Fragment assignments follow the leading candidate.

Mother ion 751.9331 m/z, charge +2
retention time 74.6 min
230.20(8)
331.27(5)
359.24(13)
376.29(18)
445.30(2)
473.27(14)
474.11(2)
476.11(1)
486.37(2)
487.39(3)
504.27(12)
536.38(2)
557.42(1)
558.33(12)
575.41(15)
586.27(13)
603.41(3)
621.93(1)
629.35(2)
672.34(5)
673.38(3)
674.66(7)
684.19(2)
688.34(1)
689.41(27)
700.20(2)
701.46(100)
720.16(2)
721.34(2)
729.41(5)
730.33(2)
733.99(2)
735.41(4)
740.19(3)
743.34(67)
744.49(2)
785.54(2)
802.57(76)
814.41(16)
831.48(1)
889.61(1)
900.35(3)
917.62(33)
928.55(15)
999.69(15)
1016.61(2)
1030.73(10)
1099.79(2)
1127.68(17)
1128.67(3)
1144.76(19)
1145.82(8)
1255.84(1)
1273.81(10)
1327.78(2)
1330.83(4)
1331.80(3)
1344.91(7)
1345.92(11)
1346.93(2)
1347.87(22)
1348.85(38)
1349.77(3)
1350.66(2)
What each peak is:
y1 376.29
y2 504.27
y3 575.41
y4 689.41
y5 802.57
y6 917.62
y7 1030.73
y8 1144.76
b1 359.24
b2 473.27
b3 586.27
b4 701.46
b5 814.41
b6 928.55
b7 999.69
b8 1127.68
y2-NH3 487.39
y4-NH3 672.34
y5-NH3 785.54
a1 331.27
a2 445.30
a3 or y3-NH3 558.33
precursor-H2O++ 743.34
b2 iso1 474.11
b8 iso1 1128.67
y8 iso1 1145.82
Peptide: (+229.16)-ENIDINAQK(+229.16)
Estimated confidence: high
Modified residues: a TMT 6/10/11-plex tag on the N-terminus and a TMT 6/10/11-plex tag on K9 | Molecular formula: C59[13C]8H113N15[15N]2O21 | Bonds covered: 8 of 8 | Observed mass: 1501.852 Da

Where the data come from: The sample under study is from Paratrimastix pyriformis. Sample details: material: cells; tmt channels: differential centrifugation subcellular fractions (LOPIT). Digestion enzyme: trypsin. Acquired on Orbitrap Fusion with CID. Fragments were measured at unit resolution, so match them within 0.5 m/z.